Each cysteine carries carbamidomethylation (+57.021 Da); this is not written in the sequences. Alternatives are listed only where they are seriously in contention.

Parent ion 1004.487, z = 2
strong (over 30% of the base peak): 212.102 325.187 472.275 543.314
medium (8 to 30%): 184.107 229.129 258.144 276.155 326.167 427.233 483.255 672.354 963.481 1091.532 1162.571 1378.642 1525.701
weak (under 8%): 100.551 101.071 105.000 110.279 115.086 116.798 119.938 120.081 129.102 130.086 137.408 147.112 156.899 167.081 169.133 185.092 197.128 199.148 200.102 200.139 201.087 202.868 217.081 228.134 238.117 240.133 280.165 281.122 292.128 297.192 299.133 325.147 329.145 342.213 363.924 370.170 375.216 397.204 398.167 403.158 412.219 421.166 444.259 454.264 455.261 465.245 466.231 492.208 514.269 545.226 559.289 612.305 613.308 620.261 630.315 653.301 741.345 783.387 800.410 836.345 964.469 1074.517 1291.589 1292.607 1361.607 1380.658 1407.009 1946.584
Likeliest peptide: ASPNLFSEAQYQEAPVEK, 99%
Elemental formula: C89H134N22O31
Theoretical neutral mass: 2006.9585 Da
Share of listed intensity explained: 76%
Bond coverage: 12 of 17
Annotated peaks: 147.112 is y1; 276.155 is y2; 472.275 is y4; 543.314 is y5; 672.354 is y6; 800.410 is y7; 963.481 is y8; 1091.532 is y9; 1162.571 is y10; 1378.642 is y12; 1525.701 is y13; 370.170 is b4; 483.255 is b5; 129.102 is y1-H2O; 130.086 is y1-NH3; 258.144 is y2-H2O; 454.264 is y4-H2O; 783.387 is y7-NH3; 1361.607 is y12-NH3; 238.117 is b3-H2O; 465.245 is b5-H2O; 466.231 is b5-NH3; 228.134 is a3; 455.261 is a5; 167.081 is int. SP-H2O; 169.133 is int. PV-CO; 184.107 is int. PN-CO; 185.092 is int. SP; 197.128 is int. PV; 200.102 is int. AQ; 201.087 is int. EA; 212.102 is int. PN; 217.081 is int. SE; 281.122 is int. SPN-H2O; 292.128 is int. QY; 299.133 is int. SPN; 325.187 is int. PNL; 329.145 is int. EAQ; 397.204 is int. EAPV; 412.219 is int. SPNL; 492.208 is int. EAQY; 559.289 is int. PNLFS; 101.071 is Imm-Q; 120.081 is Imm-F

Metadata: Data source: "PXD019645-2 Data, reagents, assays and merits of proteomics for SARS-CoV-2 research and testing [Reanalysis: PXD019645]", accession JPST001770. Enzyme: trypsin. Recorded on Orbitrap Fusion Lumos.